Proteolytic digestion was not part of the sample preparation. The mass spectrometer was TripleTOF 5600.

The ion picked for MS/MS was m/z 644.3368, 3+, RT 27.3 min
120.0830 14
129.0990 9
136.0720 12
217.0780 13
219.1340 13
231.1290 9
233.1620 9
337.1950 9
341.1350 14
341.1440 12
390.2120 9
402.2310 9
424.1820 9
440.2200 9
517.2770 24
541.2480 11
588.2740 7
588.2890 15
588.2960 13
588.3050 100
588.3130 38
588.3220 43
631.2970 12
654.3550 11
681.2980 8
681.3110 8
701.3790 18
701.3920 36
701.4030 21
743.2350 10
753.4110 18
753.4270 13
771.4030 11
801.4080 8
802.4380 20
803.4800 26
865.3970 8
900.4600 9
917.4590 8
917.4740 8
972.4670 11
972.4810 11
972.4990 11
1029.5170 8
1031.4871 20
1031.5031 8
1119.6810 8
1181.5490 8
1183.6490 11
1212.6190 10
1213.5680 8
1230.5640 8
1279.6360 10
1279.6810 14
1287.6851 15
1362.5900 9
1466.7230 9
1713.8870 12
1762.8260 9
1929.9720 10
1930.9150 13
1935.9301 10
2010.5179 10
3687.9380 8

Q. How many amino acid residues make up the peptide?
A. It has 17 residues.

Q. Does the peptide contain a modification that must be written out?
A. No modifications to list.

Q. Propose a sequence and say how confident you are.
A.
* VPQDTVLFNDTIADNIR (very strong, 99%)

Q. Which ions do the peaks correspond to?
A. 588.3130 [y5] | 701.3920 [y6] | 517.2770 [y4] | 802.4380 [y7] | 753.4110 [b7] | 120.0830 [Imm-F] | 341.1440 [int PQD] | 900.4600 [y8-NH3] | 440.2200 [b4] | 1213.5680 [b11-NH3] | 1031.5031 [y9] | 917.4740 [y8]